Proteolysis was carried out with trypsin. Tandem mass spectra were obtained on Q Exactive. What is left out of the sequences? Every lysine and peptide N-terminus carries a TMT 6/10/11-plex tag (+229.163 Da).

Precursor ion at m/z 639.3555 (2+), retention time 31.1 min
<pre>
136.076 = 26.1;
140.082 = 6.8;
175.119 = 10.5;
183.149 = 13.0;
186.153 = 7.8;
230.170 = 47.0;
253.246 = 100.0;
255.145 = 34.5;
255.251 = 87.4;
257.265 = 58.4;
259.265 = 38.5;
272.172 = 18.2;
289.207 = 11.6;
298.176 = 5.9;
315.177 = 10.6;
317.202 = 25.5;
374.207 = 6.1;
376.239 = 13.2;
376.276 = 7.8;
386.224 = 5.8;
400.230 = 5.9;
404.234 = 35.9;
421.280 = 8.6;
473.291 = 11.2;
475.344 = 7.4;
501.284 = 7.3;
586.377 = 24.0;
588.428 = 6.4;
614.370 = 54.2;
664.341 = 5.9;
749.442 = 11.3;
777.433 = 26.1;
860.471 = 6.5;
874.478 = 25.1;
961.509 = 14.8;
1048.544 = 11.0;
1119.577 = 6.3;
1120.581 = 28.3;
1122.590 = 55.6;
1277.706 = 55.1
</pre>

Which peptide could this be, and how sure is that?
SSPIYTQPR
Probability: 0.99

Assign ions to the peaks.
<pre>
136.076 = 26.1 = Imm-Y;
140.082 = 6.8 = unknown;
175.119 = 10.5 = y1+;
183.149 = 13.0 = unknown;
186.153 = 7.8 = unknown;
230.170 = 47.0 = cleaved tag;
253.246 = 100.0 = unknown;
255.145 = 34.5 = y2-NH3+;
255.251 = 87.4 = unknown;
257.265 = 58.4 = unknown;
259.265 = 38.5 = unknown;
272.172 = 18.2 = y2+;
289.207 = 11.6 = a1+;
298.176 = 5.9 = internal SPI;
315.177 = 10.6 = unknown;
317.202 = 25.5 = b1+;
374.207 = 6.1 = internal PIY;
376.239 = 13.2 = a2+;
376.276 = 7.8 = unknown;
386.224 = 5.8 = b2-H2O+;
400.230 = 5.9 = y3+;
404.234 = 35.9 = b2+;
421.280 = 8.6 = unknown;
473.291 = 11.2 = a3+;
475.344 = 7.4 = unknown;
501.284 = 7.3 = b3+;
586.377 = 24.0 = a4+;
588.428 = 6.4 = unknown;
614.370 = 54.2 = b4+;
664.341 = 5.9 = y5+;
749.442 = 11.3 = a5+;
777.433 = 26.1 = b5+;
860.471 = 6.5 = b6-H2O+;
874.478 = 25.1 = y7+;
961.509 = 14.8 = y8+;
1048.544 = 11.0 = unknown;
1119.577 = 6.3 = unknown;
1120.581 = 28.3 = unknown;
1122.590 = 55.6 = unknown;
1277.706 = 55.1 = prec+
</pre>

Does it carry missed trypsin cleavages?
Missed sites: 0.